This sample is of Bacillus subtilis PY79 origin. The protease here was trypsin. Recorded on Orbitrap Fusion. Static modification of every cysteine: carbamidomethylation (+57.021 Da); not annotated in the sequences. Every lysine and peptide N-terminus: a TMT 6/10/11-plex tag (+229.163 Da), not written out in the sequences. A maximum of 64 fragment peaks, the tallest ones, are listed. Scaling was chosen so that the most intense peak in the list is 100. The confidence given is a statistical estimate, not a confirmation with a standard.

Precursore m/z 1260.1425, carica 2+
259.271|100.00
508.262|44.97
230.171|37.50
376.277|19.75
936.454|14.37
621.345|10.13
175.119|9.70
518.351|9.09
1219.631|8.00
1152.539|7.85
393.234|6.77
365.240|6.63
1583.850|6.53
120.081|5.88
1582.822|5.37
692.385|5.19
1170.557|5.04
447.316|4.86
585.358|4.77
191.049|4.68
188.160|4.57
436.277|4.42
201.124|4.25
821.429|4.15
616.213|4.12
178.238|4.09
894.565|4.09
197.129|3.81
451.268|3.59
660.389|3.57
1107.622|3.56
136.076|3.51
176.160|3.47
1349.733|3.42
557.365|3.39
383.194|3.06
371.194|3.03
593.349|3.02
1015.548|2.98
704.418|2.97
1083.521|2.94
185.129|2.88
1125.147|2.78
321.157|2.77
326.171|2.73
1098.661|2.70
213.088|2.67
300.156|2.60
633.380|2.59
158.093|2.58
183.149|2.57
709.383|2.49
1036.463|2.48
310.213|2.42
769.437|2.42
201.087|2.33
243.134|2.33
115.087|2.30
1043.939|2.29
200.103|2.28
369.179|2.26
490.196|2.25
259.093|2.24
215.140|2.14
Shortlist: not identified
Observed mass: 2518.270 Da